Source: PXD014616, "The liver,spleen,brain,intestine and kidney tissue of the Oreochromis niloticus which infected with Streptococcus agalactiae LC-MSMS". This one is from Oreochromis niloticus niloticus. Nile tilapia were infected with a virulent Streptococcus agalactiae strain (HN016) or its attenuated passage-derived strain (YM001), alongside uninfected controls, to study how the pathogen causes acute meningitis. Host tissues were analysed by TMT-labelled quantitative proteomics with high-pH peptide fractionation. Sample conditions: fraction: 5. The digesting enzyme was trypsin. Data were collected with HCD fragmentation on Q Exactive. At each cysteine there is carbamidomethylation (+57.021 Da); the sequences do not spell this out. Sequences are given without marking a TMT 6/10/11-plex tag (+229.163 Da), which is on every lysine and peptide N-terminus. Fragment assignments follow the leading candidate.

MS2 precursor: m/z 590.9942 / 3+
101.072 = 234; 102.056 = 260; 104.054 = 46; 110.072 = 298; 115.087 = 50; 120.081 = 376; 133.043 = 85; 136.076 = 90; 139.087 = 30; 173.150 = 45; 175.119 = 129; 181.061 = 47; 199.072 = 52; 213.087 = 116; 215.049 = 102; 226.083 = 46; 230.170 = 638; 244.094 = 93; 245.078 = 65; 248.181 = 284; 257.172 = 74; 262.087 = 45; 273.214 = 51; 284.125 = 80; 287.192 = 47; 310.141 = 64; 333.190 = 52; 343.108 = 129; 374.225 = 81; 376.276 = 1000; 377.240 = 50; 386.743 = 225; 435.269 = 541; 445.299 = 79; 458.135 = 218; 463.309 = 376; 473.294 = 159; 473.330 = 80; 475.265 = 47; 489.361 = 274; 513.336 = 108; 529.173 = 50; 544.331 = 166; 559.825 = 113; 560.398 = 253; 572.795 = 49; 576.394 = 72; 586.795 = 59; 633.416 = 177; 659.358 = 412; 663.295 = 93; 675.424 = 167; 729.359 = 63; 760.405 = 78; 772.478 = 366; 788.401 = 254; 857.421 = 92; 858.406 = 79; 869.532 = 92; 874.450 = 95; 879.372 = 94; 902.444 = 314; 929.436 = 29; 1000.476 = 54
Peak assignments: 376.276: y1 +K; 489.361: y2 +L; 560.398: y3 +A; 675.424: y4 +D; 772.478: y5 +P; 386.743: y5++; 869.532: y6 +P; 435.269: y6++; 287.192: b1 +G; 374.225: b2 +S; 473.294: b3 +V; 544.331: b4 +A; 659.358: b5 +D; 788.401: b6 +E; 902.444: b7 +N; 445.299: a3; 760.405: a6; 874.450: a7; 213.087: internal PD; 226.083: internal EN-H2O; 244.094: internal EN; 245.078: internal DE; 284.125: internal PDA; 310.141: internal PPD; 102.056: imm(E); 230.170: tag ion
Proposed peptide: GSVADENPPDALK
Reliability: 0.99
PTMs: only the fixed ones
Calculated monoisotopic mass: 1769.9565 Da
Error: +2.4 ppm
Backbone bonds with an ion: 12 of 12
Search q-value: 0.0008
Taxon: Oreochromis niloticus